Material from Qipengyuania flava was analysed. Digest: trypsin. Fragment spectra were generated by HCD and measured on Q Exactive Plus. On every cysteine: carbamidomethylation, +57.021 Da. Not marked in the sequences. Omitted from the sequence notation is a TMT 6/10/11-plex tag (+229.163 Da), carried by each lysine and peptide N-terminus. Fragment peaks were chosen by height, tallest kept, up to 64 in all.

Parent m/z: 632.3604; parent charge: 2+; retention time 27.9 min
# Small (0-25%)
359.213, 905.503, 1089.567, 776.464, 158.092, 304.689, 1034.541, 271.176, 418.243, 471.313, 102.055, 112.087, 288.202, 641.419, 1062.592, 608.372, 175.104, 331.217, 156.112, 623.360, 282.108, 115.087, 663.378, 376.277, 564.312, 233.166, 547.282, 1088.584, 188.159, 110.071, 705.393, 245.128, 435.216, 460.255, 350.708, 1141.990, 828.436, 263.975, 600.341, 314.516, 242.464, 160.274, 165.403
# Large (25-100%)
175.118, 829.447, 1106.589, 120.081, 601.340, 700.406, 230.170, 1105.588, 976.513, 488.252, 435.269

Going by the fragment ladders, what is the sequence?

Precursor: m/z 632.3604; charge: 2+; neutral mass: 1262.706 Da.

The y series goes from the C-terminus, and its starting value is water plus a proton (19.018):
y1 175.118: +156.100 = R
y2 288.202: +113.084 = L/I
y3 435.269: +147.067 = F
y4 564.312: +129.043 = E
y5 663.378: +99.066 = V
y6 776.464: +113.086 = L/I
y7 905.503: +129.039 = E
Taking the last y ion from MH+ leaves 358.21 = E with the terminal +229.16

Series: b; read from: N-terminus; start: a proton (1.007):
b1 359.213: +358.206 = E with the terminal +229.16
b2 488.252: +129.039 = E
b3 601.340: +113.088 = L/I
b4 700.406: +99.066 = V
b5 829.447: +129.041 = E
b6 976.513: +147.066 = F
What is left from the last b ion to MH+ less water: 269.19 = a gap (could be L/I + R, in either order)

The matched sequence, EELVEFLR, has a theoretical mass of 1262.707 Da. These steps cannot tell L from I.

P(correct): 0.99
Fragment matches:
102.055,Imm-E
112.087,Imm-R-NH3
120.081,Imm-F
158.092,y1-NH3
175.118,y1
230.170,intact tag
271.176,y2-NH3
288.202,y2
331.217,a1
359.213,b1
418.243,y3-NH3
435.269,y3
460.255,a2
488.252,b2
547.282,y4-NH3
564.312,y4
601.340,b3
623.360,prec-H2O++
663.378,y5
700.406,b4
776.464,y6
829.447,b5
905.503,y7
976.513,b6
Probably co-isolated: AVAHLIPFIEAEK, charge 3, m/z 632.72; its peaks: y1 376.277, b3 471.313, b4 608.372, y4 705.393, y7 1062.592